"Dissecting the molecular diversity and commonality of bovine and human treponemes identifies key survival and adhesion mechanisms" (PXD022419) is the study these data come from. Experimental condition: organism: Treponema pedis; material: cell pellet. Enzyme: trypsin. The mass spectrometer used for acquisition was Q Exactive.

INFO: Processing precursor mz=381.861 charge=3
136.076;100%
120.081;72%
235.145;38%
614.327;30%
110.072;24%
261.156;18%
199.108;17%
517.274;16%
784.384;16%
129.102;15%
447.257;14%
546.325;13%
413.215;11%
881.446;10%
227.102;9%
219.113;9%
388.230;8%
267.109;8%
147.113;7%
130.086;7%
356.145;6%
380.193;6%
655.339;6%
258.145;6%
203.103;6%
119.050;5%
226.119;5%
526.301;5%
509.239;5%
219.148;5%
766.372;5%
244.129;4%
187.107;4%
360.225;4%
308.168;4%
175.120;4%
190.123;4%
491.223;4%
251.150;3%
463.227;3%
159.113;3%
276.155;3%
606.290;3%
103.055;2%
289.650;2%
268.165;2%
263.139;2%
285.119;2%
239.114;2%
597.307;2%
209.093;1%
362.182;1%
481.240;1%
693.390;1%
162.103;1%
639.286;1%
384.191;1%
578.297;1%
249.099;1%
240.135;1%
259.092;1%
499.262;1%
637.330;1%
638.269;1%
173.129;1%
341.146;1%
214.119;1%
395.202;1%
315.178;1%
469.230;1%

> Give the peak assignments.
immonium H = 110.072; y1-H2O = 129.102; y1-NH3 = 130.086; immonium Y = 136.076; y1 = 147.113; internal PE-CO = 199.108; internal PE-H2O = 209.093; internal PE = 227.102; a2 = 235.145; internal HE-CO = 239.114; internal HE-H2O = 249.099; internal LH = 251.150; y2-H2O = 258.145; internal EE = 259.092; b2 = 263.139; internal HE = 267.109; y2 = 276.155; internal PEE = 356.145; internal ELH-H2O = 362.182; internal ELH = 380.193; y3-H2O = 395.202; y3 = 413.215; internal PEEL = 469.230; internal EELH = 509.239; y4 = 526.301; internal PEELH = 606.290; y5-H2O = 637.330; y5 = 655.339; y6-H2O = 766.372; y6 = 784.384; y7 = 881.446

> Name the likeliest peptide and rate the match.
YVPEELHEK
Confidence: 0.99
Competing matches: none close
Apparently also in the isolation window: AFVSVNK, 2+, precursor 382.72. Ions: b2 = 219.113; y2 = 261.156; y3 = 360.225; y4 = 447.257; y5 = 546.325; y6 = 693.390